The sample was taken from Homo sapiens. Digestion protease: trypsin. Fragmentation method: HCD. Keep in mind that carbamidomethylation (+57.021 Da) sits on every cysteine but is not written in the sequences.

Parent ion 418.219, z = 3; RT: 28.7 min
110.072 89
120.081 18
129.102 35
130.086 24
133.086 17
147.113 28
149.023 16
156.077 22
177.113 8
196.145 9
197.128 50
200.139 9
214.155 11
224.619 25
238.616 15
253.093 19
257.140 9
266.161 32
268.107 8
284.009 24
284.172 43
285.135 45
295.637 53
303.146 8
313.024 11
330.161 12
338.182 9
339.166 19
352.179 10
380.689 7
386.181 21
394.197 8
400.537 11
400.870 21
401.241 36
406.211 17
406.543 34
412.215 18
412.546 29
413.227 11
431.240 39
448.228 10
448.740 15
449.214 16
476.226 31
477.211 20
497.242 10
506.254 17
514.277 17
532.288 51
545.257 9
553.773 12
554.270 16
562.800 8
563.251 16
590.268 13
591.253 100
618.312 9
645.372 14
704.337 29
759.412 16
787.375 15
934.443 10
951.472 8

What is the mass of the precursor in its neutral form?
That works out to 1251.635 Da: (m/z − 1.00728) × 3.

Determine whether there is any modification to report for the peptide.
Nope.

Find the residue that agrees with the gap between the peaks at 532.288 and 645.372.
The gap comes to 113.084. The residue that fits is leucine or isoleucine (L/I), residue mass 113.084.

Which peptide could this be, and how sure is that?
QLDHNLTFHK, 99%

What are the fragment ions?
y1 147.113, y2 284.172, y3 431.240, y4 532.288, y5 645.372, y6 759.412, y7²⁺ 448.740, y8²⁺ 506.254, y9²⁺ 562.800, b9²⁺ 553.773, y1-H2O 129.102, y1-NH3 130.086, y2-H2O 266.161, y3-H2O 413.227, y4-H2O 514.277, b3-H2O 339.166, b4-H2O 476.226, b4-NH3 477.211, b4-H2O²⁺ 238.616, b5-H2O 590.268, b5-NH3 591.253, b5-H2O²⁺ 295.637, b6-NH3 704.337, b6-H2O²⁺ 352.179, b8-H2O 951.472, b9-NH3²⁺ 545.257, a2 214.155, parent-H2O³⁺ 412.215, parent-NH3³⁺ 412.546, internal DH 253.093, internal FH-CO 257.140, internal FH 285.135, internal TFH 386.181, imm(H) 110.072, imm(F) 120.081, b9²⁺ iso1 554.270

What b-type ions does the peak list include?
b9.